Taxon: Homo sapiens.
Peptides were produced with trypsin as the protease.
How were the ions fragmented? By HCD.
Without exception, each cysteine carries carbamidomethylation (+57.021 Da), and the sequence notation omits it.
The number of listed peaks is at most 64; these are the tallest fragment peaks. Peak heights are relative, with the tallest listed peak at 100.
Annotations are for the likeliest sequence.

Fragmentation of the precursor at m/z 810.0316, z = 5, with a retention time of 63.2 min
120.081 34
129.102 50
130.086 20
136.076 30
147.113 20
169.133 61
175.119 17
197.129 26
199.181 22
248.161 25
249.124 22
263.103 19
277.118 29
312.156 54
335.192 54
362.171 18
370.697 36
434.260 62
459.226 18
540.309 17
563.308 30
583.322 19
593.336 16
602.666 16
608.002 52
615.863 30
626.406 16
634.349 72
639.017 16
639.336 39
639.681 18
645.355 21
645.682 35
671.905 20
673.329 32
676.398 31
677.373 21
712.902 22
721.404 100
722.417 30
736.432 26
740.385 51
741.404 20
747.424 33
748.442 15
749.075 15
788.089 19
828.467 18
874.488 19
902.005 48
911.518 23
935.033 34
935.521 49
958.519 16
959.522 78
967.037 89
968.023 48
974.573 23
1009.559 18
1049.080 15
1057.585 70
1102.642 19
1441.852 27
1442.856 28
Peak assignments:
* 147.113 = y1 +K
* 248.161 = y2 +T
* 335.192 = y3 +S
* 434.260 = y4 +V
* 563.308 = y5 +E
* 634.349 = y6 +A
* 747.424 = y7 +I
* 974.573 = y9 +NL
* 1102.642 = y10 +Q
* 615.863 = y11 2+ +K
* 721.404 = y13 2+ +PN
* 828.467 = y15 2+ +VD
* 902.005 = y16 2+ +F
* 959.522 = y17 2+ +D
* 1057.585 = y19 2+ +PV
* 626.406 = b5
* 671.905 = b12 2+
* 736.432 = b13 2+ +E
* 540.309 = b14 3+ +F
* 874.488 = b15 2+ +E
* 583.322 = b15 3+
* 967.037 = b17 2+ +GQ
* 677.373 = b18 3+ +P
* 129.102 = y1-H2O
* 130.086 = y1-NH3
* 712.902 = y13-NH3 2+
* 958.519 = b17-NH3 2+
* 199.181 = a2
* 312.156 = internal PVD
* 459.226 = internal PVDF
* 673.329 = internal PVDFVD
* 120.081 = imm(F)
First choice: IIRDKGTM(+15.99)LGKIEFEGQPVDFVDPNKQNLIAEVSTK [good]
Error: +0.5 ppm; Share of listed intensity explained: 57%; Organism: Homo sapiens; Order taken from the database: I1-K5, G6-I12, G16-Q17, V22-D23, P24-N25, N28-L29